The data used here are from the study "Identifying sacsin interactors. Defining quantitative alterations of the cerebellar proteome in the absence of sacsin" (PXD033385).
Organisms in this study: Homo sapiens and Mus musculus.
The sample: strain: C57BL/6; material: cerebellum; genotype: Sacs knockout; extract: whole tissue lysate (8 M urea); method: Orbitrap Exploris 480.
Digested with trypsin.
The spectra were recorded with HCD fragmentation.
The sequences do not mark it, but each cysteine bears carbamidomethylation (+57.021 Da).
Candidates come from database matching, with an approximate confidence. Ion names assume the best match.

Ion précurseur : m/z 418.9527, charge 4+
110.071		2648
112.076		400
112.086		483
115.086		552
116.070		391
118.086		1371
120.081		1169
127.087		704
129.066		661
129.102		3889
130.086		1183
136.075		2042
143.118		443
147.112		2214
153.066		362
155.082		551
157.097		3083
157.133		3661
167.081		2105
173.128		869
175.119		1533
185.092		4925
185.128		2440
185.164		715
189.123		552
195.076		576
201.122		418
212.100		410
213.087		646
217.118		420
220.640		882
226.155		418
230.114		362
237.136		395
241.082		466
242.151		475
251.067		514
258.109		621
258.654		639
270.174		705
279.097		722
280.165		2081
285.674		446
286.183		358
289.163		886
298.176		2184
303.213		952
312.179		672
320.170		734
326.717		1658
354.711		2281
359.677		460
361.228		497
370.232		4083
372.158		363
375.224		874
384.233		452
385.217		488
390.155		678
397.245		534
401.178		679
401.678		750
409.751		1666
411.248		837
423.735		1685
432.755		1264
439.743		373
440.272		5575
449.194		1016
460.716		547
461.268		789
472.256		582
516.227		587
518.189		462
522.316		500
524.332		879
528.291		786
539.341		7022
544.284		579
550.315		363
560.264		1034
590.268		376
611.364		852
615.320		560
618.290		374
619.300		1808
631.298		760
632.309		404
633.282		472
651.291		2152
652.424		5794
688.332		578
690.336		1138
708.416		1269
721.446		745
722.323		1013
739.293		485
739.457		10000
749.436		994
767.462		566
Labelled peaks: 110.071 [Imm-H]; 112.086 [Imm-R-NH3]; 129.102 [y1-H2O]; 130.086 [y1-NH3]; 136.075 [Imm-Y]; 147.112 [y1]; 220.640 [y3²⁺]; 230.114 [a2]; 241.082 [b2-NH3]; 258.109 [b2]; 270.174 [y4²⁺]; 286.183 [y2-NH3]; 303.213 [y2]; 326.717 [y5²⁺]; 375.224 [y6-H2O²⁺]; 384.233 [y6²⁺]; 432.755 [y7²⁺]; 440.272 [y3]; 461.268 [y8²⁺]; 518.189 [b4-H2O]; 522.316 [y4-NH3]; 539.341 [y4]; 652.424 [y5]; 749.436 [y6-H2O]; 767.462 [y6]
Assignment: QEYDESGPS[+27.9949]IVHRK [55%]